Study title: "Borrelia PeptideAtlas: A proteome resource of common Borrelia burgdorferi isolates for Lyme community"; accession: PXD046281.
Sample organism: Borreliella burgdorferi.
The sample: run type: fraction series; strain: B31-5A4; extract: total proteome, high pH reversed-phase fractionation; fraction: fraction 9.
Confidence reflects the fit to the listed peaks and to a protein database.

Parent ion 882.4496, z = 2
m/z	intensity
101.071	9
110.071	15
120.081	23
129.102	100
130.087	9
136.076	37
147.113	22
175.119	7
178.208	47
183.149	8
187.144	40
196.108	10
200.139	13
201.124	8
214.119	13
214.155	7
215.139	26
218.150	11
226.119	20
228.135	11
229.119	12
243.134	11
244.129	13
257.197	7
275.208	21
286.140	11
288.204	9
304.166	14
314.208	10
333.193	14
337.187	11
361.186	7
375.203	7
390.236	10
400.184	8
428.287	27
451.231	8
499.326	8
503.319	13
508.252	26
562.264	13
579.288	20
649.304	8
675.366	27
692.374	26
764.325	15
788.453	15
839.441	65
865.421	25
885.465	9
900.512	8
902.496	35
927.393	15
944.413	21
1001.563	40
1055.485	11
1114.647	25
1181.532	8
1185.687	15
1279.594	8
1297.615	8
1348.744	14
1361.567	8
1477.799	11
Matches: not identified
Observed mass: 1762.885 Da